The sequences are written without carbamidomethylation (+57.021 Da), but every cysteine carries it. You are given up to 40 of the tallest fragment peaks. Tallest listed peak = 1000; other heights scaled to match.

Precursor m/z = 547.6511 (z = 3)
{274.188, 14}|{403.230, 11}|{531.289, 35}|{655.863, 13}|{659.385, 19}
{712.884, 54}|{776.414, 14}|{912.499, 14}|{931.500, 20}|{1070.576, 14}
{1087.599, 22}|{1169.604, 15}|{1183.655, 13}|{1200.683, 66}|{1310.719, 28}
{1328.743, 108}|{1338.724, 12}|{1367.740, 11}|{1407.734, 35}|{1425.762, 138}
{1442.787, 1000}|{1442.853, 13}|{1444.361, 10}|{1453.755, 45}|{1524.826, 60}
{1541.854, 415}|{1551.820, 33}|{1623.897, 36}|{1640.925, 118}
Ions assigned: 274.188: y2; 403.230: y3; 531.289: y4; 655.863: y11-H2O++; 659.385: y5; 931.500: y8; 1070.576: y9-NH3; 1087.599: y9; 1183.655: y10-NH3; 1200.683: y10; 1328.743: y11; 1367.740: b12; 1425.762: y12-NH3; 1442.787: y12; 1524.826: y13-NH3; 1541.854: y13; 1640.925: parent
Top candidate: VVNQIRGTNKQEVR
P(correct): 0.99
PTMs: none | Molecular formula: C68H121N25O22 | Calculated monoisotopic mass: 1639.9118 Da | Error: +12.0 ppm | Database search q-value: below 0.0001 | From protein: T9SS C-terminal target domain-containing protein (D1632_04965, A0A3M7LFJ5) | Neutral mass: 1639.931 Da | Order not fixed by the main ion series: G7-N9, V13-R14

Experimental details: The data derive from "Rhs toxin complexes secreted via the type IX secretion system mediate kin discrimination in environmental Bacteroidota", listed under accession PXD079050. This sample is of Chryseobacterium nematophagum origin. Sample conditions: material: culture supernatant (secreted proteins); genotype: wild type; time: overnight culture; extract: TCA precipitation. Proteolytic enzyme: trypsin. For these measurements the instrument was timsTOF HT.